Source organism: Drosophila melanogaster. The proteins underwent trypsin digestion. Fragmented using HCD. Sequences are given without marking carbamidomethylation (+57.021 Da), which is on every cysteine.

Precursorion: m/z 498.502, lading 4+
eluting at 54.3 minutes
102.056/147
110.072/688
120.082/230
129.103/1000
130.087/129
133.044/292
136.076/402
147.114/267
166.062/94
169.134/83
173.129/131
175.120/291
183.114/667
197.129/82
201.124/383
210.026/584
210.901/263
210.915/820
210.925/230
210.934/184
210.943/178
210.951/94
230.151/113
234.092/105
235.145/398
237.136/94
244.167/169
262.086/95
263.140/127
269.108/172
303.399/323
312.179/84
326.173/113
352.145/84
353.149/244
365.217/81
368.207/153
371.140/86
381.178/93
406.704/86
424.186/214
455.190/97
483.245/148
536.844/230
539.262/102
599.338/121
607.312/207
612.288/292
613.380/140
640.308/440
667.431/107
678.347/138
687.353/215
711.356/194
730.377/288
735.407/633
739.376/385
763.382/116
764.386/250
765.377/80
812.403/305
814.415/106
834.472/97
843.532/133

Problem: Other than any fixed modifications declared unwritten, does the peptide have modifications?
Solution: Modifications to report: none.

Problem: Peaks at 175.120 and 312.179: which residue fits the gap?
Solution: The gap comes to 137.059. The residue that fits is histidine (H), residue mass 137.059.

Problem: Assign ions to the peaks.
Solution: y1 +R (175.12) | y2 +H (312.18) | y4 +GN (483.25) | y5 +E (612.29) | y6 +V (711.36) | y7 +T (812.40) | y7++ (406.70) | y12++ (687.35) | b7 (814.42) | y12-H2O++ (678.35) | b3-H2O (371.14) | a1 (102.06) | a2 (201.12) | int(PVE) (326.17) | imm(H) (110.07) | imm(C(cam)) (133.04)

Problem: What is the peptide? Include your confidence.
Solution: EVCTKPVEVHTVEGNHR
Reliability: firm

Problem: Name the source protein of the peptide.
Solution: Fatty acid synthase (FASN1, B7Z001), residues 2503 to 2519; it is shared, with other genes numbering 1.

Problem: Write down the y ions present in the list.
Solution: y1, y2, y4, y5, y6, y7 and y12.

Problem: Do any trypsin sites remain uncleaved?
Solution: Count: 0.